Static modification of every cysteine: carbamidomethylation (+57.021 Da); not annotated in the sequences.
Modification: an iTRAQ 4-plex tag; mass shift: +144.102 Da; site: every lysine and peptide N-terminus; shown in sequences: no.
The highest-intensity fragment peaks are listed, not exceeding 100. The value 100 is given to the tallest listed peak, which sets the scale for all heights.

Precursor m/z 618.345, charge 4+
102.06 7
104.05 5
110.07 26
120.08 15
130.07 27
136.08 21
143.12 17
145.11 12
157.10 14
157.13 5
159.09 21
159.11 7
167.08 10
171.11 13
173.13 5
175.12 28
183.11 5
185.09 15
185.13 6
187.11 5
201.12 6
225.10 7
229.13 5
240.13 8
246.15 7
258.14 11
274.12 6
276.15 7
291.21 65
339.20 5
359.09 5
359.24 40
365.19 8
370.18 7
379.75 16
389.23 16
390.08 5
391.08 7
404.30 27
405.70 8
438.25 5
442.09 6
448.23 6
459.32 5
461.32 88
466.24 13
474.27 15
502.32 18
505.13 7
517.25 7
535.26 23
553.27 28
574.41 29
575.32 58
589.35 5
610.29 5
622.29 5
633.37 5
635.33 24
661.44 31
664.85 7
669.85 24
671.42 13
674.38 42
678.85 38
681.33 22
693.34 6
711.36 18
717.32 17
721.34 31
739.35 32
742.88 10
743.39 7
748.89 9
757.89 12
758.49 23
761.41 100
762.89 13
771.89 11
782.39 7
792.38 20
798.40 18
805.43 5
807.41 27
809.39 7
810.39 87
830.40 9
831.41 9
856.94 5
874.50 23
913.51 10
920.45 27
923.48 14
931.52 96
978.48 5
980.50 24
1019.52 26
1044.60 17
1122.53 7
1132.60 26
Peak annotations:
291.21 → y1 +K
404.30 → y2 +L
461.32 → y3 +G
574.41 → y4 +L
661.44 → y5 +S
758.49 → y6 +P
379.75 → y6²⁺
276.15 → b1 +M
389.23 → b2 +L
502.32 → b3 +I
589.35 → b4 +S
805.43 → b6 +SE
920.45 → b7 +D
1019.52 → b8 +V
1132.60 → b9 +L
635.33 → b10²⁺ +H
678.85 → b11²⁺ +S
771.89 → b12²⁺ +W
807.41 → b13²⁺ +A
856.94 → b14²⁺ +V
669.85 → b11-H2O²⁺
762.89 → b12-H2O²⁺
798.40 → b13-H2O²⁺
240.13 → int(SLG-H2O)
258.14 → int(SLG)
102.06 → imm(E)
104.05 → imm(M)
110.07 → imm(H)
159.09 → imm(W)
145.11 → cleaved tag
Putative IDs:
* MLISSEDVLHSWAVPSLGLK (prob. 99%)
Molecular formula: C107[13C]6H184N26[15N]2O31S; Measured neutral mass: 2469.351 Da

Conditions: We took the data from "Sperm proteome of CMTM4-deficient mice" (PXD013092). Organism of origin: Mus musculus. Conditions of this sample: material: sperm; itraq mix: Cmtm4 knockout and wild type. Cleaved with trypsin. Data acquired on Q Exactive.